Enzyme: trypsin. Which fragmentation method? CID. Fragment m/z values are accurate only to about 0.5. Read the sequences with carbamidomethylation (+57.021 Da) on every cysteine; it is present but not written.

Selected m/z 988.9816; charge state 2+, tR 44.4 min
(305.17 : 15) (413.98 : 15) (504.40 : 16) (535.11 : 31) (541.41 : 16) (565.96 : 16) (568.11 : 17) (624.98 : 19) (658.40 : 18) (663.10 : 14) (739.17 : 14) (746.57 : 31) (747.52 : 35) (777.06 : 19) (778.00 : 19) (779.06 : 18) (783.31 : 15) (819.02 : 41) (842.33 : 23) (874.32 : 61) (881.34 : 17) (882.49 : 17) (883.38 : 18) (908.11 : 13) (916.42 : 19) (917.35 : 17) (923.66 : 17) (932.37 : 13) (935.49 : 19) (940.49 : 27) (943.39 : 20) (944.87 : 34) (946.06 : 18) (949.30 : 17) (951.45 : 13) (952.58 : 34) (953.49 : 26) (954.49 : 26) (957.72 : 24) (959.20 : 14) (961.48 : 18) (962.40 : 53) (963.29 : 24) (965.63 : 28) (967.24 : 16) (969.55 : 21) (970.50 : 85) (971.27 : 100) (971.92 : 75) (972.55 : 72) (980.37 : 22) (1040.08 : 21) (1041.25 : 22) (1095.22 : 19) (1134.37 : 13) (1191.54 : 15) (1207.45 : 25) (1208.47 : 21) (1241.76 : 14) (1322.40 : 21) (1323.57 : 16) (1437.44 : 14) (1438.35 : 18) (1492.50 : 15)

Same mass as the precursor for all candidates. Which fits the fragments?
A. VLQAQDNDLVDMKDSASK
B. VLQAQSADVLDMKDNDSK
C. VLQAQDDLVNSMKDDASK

Result: C, VLQAQDDLVNSMKDDASK. Matching b and y ions: 10 for A, 6 for B and 13 for C.

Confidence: 99%
Peak annotations:
m/z 819.02: y15^2
m/z 535.11: y5
m/z 1207.45: y11
m/z 1322.40: y12
m/z 1208.47: y11 13C
m/z 883.38: b8
m/z 881.34: y8
m/z 1323.57: y12 13C
m/z 783.31: y14^2
m/z 305.17: y3
m/z 1437.44: y13
m/z 663.10: y6